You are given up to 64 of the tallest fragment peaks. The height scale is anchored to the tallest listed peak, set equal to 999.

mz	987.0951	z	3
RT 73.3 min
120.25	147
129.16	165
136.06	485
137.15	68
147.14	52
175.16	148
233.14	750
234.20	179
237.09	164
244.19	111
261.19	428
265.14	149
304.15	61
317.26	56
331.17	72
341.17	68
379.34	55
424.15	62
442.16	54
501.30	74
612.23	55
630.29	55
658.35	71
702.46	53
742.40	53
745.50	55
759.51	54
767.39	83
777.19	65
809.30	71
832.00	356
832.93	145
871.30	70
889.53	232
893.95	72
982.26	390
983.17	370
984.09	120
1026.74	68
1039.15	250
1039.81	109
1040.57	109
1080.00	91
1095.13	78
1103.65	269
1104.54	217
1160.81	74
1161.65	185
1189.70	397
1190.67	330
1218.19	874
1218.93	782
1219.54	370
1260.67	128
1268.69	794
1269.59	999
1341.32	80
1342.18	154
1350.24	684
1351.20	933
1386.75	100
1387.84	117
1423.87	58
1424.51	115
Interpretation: LFYTGGDEIWDEEEEEEEEEGLRR (0.99)
PTMs: none
Molecular formula: C127H183N31O51
Monoisotopic mass: 2958.2679 Da
Mass error: -1.5 ppm
Share of listed intensity explained: 56%
Backbone bonds with an ion: 17 of 23
Measured neutral mass: 2958.263 Da
Order not shown by the fragments: G21-L22
Assigned peaks:
  120.25 immonium F
  136.06 immonium Y
  175.16 y1
  233.14 a2
  261.19 b2
  331.17 y2
  424.15 b3
  501.30 y4
  612.23 y5-H2O
  630.29 y5
  742.40 y6-NH3
  759.51 y6
  767.39 y12^2
  832.00 y13^2
  889.53 y14^2
  982.26 y15^2
  1039.15 y16^2
  1103.65 y17^2
  1160.81 y18^2
  1189.70 y19^2
  1218.19 y20^2
  1268.69 y21^2
  1269.59 a11
  1350.24 y22^2
  1386.75 y11-H2O
  1423.87 y23^2

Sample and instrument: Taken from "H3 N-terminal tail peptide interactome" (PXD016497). The sample comes from Xenopus laevis. Sample details: material: egg extract; extract: biotinylated H3.3 N-terminal tail peptide pull-down, streptavidin beads. enzyme=trypsin. Instrument and fragmentation method: Orbitrap Fusion, HCD. Fragments were measured at unit resolution, so match them within 0.5 m/z.